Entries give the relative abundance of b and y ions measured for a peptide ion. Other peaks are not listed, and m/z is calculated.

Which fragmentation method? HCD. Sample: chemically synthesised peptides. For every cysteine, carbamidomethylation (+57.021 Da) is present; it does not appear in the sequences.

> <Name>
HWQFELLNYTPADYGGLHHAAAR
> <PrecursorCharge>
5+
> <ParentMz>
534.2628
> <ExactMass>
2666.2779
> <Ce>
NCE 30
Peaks
175.119 -- 600 (y1);
246.156 -- 200 (y2);
263.148 -- 600 (y5^2);
317.193 -- 500 (y3);
324.146 -- 1700 (b2);
331.678 -- 1100 (y6^2);
364.661 -- 600 (b5^2);
388.230 -- 1700 (y4);
416.730 -- 600 (y8^2);
421.203 -- 200 (b6^2);
445.241 -- 3000 (y9^2);
445.890 -- 3999 (y13^3);
452.204 -- 2300 (b3);
479.573 -- 500 (y14^3);
525.289 -- 2500 (y5);
526.773 -- 3201 (y10^2);
584.286 -- 3101 (y11^2);
599.273 -- 2300 (b4);
616.298 -- 200 (b9^2);
619.805 -- 1899 (y12^2);
662.348 -- 1300 (y6);
668.331 -- 10000 (y13^2);
718.855 -- 2200 (y14^2);
728.315 -- 4099 (b5);
800.387 -- 500 (y15^2);
832.454 -- 500 (y8);
841.399 -- 3601 (b6);
889.475 -- 1100 (y9);
954.483 -- 700 (b7);
1052.538 -- 700 (y10);
1068.526 -- 800 (b8);
1167.565 -- 200 (y11);
1238.603 -- 200 (y12)
END

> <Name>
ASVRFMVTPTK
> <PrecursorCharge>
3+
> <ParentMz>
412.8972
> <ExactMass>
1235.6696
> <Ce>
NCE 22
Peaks
147.113 -- 300 (y1);
159.076 -- 1000 (b2);
173.110 -- 200 (y3^2);
223.634 -- 500 (y4^2);
248.160 -- 400 (y2);
273.168 -- 200 (y5^2);
345.213 -- 2800 (y3);
346.681 -- 500 (b6^2);
396.215 -- 200 (b7^2);
412.223 -- 300 (y7^2);
414.246 -- 200 (b4);
446.261 -- 2600 (y4);
446.739 -- 400 (b8^2);
490.273 -- 1200 (y8^2);
539.807 -- 8999 (y9^2);
545.329 -- 1600 (y5);
561.314 -- 600 (b5);
583.324 -- 10000 (y10^2);
676.370 -- 200 (y6);
692.355 -- 1801 (b6);
791.423 -- 1000 (b7)
END

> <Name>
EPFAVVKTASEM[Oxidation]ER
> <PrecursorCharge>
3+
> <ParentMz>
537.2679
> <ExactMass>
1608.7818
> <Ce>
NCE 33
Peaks
175.119 -- 1200 (y1);
227.103 -- 300 (b2);
304.162 -- 600 (y2);
334.139 -- 500 (y5^2);
369.658 -- 100 (y6^2);
420.182 -- 200 (y7^2);
451.197 -- 1600 (y3);
484.229 -- 8501 (y8^2);
533.763 -- 7100 (y9^2);
544.277 -- 200 (b5);
580.240 -- 1500 (y4);
583.298 -- 5298 (y10^2);
618.816 -- 7500 (y11^2);
667.272 -- 5400 (y5);
692.350 -- 4900 (y12^2);
738.309 -- 4399 (y6);
740.877 -- 200 (y13^2);
839.356 -- 10000 (y7);
967.451 -- 2700 (y8);
1066.520 -- 700 (y9)
END

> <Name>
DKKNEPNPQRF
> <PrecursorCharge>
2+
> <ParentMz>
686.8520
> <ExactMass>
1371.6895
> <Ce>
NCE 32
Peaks
244.129 -- 1530 (b2);
322.187 -- 471 (y2);
372.224 -- 706 (b3);
450.246 -- 235 (y3);
486.267 -- 941 (b4);
547.299 -- 2354 (y4);
565.291 -- 5767 (y9^2);
604.313 -- 1412 (b10^2);
615.310 -- 2471 (b5);
629.339 -- 5767 (y10^2);
661.342 -- 588 (y5);
758.394 -- 10000 (y6);
826.405 -- 823 (b7);
887.437 -- 2825 (y7);
1001.480 -- 6821 (y8);
1129.575 -- 1882 (y9)
END

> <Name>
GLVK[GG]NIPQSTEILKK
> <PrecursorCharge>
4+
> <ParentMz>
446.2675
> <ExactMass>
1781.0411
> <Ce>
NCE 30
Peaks
147.113 -- 1600 (y1);
171.113 -- 1400 (b2);
251.192 -- 200 (y4^2);
270.181 -- 400 (b3);
275.208 -- 1400 (y2);
313.685 -- 200 (b5^2);
348.541 -- 2500 (y9^3);
388.292 -- 1300 (y3);
409.753 -- 800 (y7^2);
473.782 -- 500 (y8^2);
501.376 -- 800 (y4);
512.319 -- 700 (b4);
522.308 -- 10000 (y9^2);
537.986 -- 300 (y13^3);
626.362 -- 2200 (b5);
630.419 -- 600 (y5);
731.466 -- 800 (y6);
739.446 -- 800 (b6);
818.498 -- 3601 (y7);
946.557 -- 1200 (y8);
1043.609 -- 400 (y9)
END

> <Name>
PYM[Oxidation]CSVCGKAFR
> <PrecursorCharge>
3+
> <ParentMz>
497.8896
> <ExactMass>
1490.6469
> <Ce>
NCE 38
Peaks
175.119 -- 4800 (y1);
261.123 -- 2200 (b2);
289.674 -- 300 (y5^2);
322.187 -- 1500 (y2);
369.689 -- 2000 (y6^2);
393.224 -- 4700 (y3);
408.159 -- 1801 (b3);
419.224 -- 500 (y7^2);
462.740 -- 1300 (y8^2);
521.319 -- 1500 (y4);
542.755 -- 2000 (y9^2);
568.189 -- 500 (b4);
578.341 -- 6499 (y5);
616.273 -- 700 (y10^2);
655.221 -- 700 (b5);
738.372 -- 10000 (y6);
837.440 -- 3000 (y7);
924.472 -- 4600 (y8);
1084.503 -- 3401 (y9)
END

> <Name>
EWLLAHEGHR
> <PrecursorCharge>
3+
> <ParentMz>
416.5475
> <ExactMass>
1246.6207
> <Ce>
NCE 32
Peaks
175.119 -- 2100 (y1);
312.178 -- 400 (y2);
316.129 -- 200 (b2);
318.154 -- 10000 (y5^2);
353.673 -- 6899 (y6^2);
369.199 -- 3301 (y3);
410.215 -- 5601 (y7^2);
466.757 -- 3201 (y8^2);
498.242 -- 5898 (y4);
635.301 -- 2900 (y5);
706.338 -- 3601 (y6);
819.422 -- 700 (y7)
END